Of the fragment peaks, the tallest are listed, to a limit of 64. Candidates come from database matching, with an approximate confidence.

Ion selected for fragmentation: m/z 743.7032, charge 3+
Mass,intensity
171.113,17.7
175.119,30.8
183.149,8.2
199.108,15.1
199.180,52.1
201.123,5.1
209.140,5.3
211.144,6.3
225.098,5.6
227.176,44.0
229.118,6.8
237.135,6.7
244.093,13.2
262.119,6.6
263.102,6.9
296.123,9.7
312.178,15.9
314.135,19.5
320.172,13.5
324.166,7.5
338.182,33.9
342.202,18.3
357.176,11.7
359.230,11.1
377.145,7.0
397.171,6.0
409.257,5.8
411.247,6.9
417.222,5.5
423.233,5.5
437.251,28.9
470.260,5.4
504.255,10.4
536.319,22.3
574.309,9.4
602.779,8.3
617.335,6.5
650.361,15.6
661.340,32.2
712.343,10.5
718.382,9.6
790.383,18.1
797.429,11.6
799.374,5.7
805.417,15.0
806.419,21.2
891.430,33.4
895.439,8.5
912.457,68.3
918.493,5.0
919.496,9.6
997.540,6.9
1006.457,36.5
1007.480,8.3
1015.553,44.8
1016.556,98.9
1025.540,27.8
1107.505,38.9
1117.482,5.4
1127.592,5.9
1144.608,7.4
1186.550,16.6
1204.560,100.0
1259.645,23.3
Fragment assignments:
y1 175.119
y2 312.178
y3 411.247
y4 574.309
y5 661.340
y6 790.383
y7 891.430
y8 1006.457
y9 1107.505
y10 1204.560
y10++ 602.779
b2 201.123
b3 338.182
b4 437.251
b5 536.319
b6 650.361
b7 797.429
b8 912.457
b9 1025.540
y10-H2O 1186.550
b3-H2O 320.172
a4 409.257
a9 997.540
internal PT-CO 171.113
internal IP-CO 183.149
internal PT 199.108
internal HV-CO 209.140
internal IP 211.144
internal SH 225.098
internal DI 229.118
internal HV 237.135
internal NF 262.119
internal FD 263.102
internal PTD-H2O 296.123
internal PTD 314.135
internal SHV 324.166
internal NFD 377.145
internal SHVV 423.233
ID: ISHVVNFDIPTDTESYVHR
Est. probability: 0.99
Close rivals: nothing close
Chemical formula: C99H149N27O32 | Calculated mass: 2228.0862 Da | Error: +0.7 ppm | Matched intensity: 61% | Backbone bonds with an ion: 17 of 18 | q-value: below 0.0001 | Precursor neutral mass: 2228.088 Da

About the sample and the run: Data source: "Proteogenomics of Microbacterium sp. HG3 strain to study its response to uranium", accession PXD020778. The biological material was derived from Microbacterium sp. The sample: strain: HG3. For digestion, trypsin was used. The mass spectrometer used for acquisition was Q Exactive HF.